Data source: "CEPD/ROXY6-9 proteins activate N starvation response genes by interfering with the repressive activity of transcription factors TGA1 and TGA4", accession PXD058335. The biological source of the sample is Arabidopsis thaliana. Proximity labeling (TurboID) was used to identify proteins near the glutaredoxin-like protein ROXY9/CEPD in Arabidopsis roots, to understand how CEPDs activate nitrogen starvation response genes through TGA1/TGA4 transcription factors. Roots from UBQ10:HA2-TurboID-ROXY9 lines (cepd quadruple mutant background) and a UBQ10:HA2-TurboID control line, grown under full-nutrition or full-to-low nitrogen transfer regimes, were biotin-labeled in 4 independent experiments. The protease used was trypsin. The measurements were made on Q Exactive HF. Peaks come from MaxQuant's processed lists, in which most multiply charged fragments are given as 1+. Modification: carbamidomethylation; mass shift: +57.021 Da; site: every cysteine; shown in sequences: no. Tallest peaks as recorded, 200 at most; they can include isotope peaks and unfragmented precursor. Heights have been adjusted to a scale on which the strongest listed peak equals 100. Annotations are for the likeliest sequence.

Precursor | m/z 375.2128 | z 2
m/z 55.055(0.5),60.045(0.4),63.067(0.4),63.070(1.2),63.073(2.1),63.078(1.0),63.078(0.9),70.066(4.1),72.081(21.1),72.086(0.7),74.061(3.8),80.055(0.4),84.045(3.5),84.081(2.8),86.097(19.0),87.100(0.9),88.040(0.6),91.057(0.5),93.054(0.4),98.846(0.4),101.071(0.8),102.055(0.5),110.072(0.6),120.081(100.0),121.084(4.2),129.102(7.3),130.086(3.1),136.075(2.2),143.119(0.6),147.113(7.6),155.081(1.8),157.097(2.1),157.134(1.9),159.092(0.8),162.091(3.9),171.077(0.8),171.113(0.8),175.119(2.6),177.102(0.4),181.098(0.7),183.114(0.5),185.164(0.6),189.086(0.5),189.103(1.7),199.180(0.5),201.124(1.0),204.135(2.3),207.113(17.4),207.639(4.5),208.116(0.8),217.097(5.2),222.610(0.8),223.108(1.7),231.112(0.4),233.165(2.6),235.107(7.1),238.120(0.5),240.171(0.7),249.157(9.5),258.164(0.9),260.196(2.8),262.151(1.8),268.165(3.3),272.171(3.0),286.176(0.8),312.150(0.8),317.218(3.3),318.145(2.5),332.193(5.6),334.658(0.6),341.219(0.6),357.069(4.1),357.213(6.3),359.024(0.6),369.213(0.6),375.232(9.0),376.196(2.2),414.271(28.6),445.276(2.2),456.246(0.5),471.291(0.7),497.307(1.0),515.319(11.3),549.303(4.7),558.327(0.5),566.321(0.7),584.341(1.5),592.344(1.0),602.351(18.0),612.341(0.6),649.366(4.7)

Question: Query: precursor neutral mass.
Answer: Neutral mass: 748.411 Da; formula: (m/z − 1.00728) × 2.

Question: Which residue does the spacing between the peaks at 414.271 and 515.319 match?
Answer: The gap comes to 101.048. The residue that fits is threonine (T), residue mass 101.048.

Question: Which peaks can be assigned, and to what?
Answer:
| m/z | ion |
|---|---|
| 147.11 | y1 |
| 260.20 | y2 |
| 317.22 | y3 |
| 414.27 | y4 |
| 207.64 | y4 2+ |
| 515.32 | y5 |
| 258.16 | y5 2+ |
| 602.35 | y6 |
| 235.11 | b2 |
| 129.10 | y1-H2O |
| 130.09 | y1-NH3 |
| 497.31 | y5-H2O |
| 249.16 | y5-H2O 2+ |
| 584.34 | y6-H2O |
| 217.10 | b2-H2O |
| 318.15 | b3-H2O |
| 207.11 | a2 |
| 143.12 | internal GL-CO |
| 155.08 | internal PG |
| 171.08 | internal ST-H2O |
| 171.11 | internal GL |
| 189.09 | internal ST |
| 268.17 | internal PGL |
| 369.21 | internal TPGL |
| 60.05 | imm S |
| 70.07 | imm P |
| 74.06 | imm T |
| 84.08 | imm K-NH3 |
| 86.10 | imm L/I |
| 120.08 | imm F |
| 87.10 | imm L/I M+1 |
| 121.08 | imm F M+1 |
| 208.12 | a2 M+1 |

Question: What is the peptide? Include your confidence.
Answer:
#1 FSTPGLK (prob. 99%)

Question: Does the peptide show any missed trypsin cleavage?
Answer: The peptide contains none.

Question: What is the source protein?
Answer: Serine--tRNA ligase, cytoplasmic (At5g27470, Q39230), residues 136 to 142 (other genes whose proteins hold it: 1).

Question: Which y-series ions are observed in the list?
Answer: y1, y2, y3, y4, y5 and y6.

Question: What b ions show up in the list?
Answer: b2.